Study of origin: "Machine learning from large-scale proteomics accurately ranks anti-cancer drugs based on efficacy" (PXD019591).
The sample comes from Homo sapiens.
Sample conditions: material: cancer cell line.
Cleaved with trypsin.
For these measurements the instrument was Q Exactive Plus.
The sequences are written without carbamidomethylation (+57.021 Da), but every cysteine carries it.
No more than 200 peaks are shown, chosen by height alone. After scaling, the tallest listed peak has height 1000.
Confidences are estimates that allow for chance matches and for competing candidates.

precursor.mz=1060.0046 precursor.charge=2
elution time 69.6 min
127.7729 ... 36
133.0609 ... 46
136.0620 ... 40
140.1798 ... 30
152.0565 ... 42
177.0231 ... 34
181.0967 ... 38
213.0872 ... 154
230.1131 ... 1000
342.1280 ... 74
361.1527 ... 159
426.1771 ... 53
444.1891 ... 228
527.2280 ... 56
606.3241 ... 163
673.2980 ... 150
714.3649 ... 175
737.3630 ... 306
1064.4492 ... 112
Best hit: LLQETELVEPLT[+79.9663]PSGAMPN
Posterior probability: 0.90
Modified residues: phosphorylation on T12; Theoretical neutral mass: 2117.9956 Da; Precursor mass error: -0.4 ppm; Intensity explained: 70%; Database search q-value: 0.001; From protein: Receptor tyrosine-protein kinase erbB-2 (ERBB2, P04626); Location: 690-708; Neutral mass: 2117.995 Da; Specificity: one end was not made by the enzyme
Peak assignments: 133.0609 y1, 213.0872 y2-NH3, 230.1131 y2, 361.1527 y3, 444.1891 int(PSGAM), 673.2980 y7, 714.3649 b6, 1064.4492 y10